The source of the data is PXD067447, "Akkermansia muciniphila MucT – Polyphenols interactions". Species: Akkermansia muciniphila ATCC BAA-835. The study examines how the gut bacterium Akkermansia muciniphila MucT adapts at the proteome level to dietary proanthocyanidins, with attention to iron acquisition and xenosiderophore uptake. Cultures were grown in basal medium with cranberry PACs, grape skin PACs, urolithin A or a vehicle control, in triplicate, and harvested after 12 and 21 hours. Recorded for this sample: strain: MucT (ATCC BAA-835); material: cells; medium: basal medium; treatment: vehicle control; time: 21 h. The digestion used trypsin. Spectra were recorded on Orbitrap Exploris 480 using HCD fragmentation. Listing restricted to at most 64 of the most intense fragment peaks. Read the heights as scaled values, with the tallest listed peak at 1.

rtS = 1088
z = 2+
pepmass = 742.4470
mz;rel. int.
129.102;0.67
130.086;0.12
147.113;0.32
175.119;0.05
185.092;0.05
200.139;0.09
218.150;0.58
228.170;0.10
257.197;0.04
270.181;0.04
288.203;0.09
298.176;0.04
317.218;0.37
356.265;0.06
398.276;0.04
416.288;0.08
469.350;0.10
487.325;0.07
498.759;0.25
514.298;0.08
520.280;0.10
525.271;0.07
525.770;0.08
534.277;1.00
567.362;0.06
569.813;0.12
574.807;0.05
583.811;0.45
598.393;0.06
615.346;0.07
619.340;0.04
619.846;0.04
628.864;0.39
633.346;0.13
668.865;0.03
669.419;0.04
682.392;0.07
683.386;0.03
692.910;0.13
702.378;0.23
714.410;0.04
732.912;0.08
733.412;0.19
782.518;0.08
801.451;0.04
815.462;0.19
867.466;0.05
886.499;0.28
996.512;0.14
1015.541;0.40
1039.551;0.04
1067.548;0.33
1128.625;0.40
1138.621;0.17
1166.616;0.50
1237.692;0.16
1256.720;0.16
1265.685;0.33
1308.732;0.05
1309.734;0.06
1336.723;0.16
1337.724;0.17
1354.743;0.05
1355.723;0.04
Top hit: VKKLEALSTPELR
Reliability: secure
Mods: none | Formula: C66H118N18O20 | Calculated mass: 1482.8770 Da | Precursor error: +1.7 ppm | Share of listed intensity explained: 27% | Bonds covered: 11 of 12 | From protein: Carbamoyl phosphate synthase large chain (carB, B2UPH5) | Location: 409-421 | Organism: Akkermansia muciniphila | Precursor neutral mass: 1482.879 Da | Order taken from the database: P10-E11
Peak assignments:
175.119: y1
228.170: b2
288.203: y2
356.265: b3
469.350: b4
514.298: y4
598.393: b5
615.346: y5
628.864: y11(2+)
692.910: y12(2+)
702.378: y6
782.518: b7
815.462: y7
886.499: y8
1015.541: y9
1128.625: y10
1256.720: y11